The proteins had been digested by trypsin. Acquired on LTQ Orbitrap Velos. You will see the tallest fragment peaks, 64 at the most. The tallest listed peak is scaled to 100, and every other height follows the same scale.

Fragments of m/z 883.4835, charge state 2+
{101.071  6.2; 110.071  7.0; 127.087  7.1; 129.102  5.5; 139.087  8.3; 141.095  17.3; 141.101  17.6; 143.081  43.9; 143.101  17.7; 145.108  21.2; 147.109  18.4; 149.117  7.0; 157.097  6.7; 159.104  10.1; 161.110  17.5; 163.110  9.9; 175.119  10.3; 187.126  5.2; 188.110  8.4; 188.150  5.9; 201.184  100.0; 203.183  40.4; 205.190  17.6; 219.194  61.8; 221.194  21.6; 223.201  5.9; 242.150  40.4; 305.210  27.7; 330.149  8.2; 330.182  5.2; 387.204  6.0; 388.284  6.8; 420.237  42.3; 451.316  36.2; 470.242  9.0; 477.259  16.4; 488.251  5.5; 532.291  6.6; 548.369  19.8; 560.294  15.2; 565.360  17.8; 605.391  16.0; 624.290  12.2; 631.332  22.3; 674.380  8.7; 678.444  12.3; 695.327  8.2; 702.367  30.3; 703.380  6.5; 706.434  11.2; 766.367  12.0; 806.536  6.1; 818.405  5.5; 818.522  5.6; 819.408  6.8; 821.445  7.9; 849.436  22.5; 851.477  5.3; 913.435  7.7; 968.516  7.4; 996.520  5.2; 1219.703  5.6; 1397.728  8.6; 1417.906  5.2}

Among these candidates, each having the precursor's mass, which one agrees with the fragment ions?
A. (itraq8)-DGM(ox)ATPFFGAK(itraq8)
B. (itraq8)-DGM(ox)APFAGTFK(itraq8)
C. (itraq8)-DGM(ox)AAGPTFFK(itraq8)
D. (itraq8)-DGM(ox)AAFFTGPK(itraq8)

Answer: D
A count of matched b and y ions gives 5 for A, 5 for B, 6 for C and 10 for D.

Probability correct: 0.90
Labelled peaks: 305.21 = whole tag, 420.24 = b1, 451.32 = y1, 477.26 = b2, 548.37 = y2, 560.29 = b3-CH4SO, 605.39 = y3, 624.29 = b3, 631.33 = b4-CH4SO, 695.33 = b4, 702.37 = b5-CH4SO, 706.43 = y4, 766.37 = b5, 849.44 = b6-CH4SO, 913.44 = b6